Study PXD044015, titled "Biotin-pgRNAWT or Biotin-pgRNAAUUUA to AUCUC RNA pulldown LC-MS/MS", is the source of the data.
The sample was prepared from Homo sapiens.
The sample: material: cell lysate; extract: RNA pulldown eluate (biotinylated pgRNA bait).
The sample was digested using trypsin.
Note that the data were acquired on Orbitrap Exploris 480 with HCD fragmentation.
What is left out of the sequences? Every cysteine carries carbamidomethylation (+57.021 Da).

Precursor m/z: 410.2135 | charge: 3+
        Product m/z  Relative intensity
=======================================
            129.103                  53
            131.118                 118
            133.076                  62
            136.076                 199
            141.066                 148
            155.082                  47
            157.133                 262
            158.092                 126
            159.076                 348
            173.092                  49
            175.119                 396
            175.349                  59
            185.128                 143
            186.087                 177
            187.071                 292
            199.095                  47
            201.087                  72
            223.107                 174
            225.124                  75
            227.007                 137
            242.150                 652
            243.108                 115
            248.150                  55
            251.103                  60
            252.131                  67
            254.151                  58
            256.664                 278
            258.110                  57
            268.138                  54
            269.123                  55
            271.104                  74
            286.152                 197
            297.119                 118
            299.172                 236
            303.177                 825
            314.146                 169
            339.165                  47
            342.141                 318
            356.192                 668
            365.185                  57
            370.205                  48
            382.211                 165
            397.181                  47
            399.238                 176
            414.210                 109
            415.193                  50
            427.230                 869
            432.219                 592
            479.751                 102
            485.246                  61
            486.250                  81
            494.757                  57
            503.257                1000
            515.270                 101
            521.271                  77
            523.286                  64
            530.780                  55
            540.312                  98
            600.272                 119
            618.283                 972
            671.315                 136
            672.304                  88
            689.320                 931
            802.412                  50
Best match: LQNAIADAEQR
Probability correct: 99%
Modifications: none
Molecular formula: C50H85N17O19
Matched intensity: 77%
Bonds covered: 9 of 10
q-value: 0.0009
Measured neutral mass: 1227.619 Da
Cleavage: one end was not made by the enzyme
Order not fixed by the main ion series: L1-Q2
Explained peaks: 175.119: y1, 303.177: y2, 432.219: y3, 503.257: y4, 252.131: y4 2+, 618.283: y5, 689.320: y6, 242.150: b2, 356.192: b3, 427.230: b4, 540.312: b5, 158.092: y1-NH3, 286.152: y2-NH3, 414.210: y3-H2O, 415.193: y3-NH3, 485.246: y4-H2O, 600.272: y5-H2O, 671.315: y6-H2O, 225.124: b2-NH3, 339.165: b3-NH3, 523.286: b5-NH3, 399.238: a4, 157.133: int AI-CO, 159.076: int AD-CO, 173.092: int AE-CO, 185.128: int AI, 186.087: int NA, 187.071: int AD, 201.087: int AE, 243.108: int QN, 258.110: int EQ, 299.172: int NAI, 314.146: int QNA, 370.205: int NAIA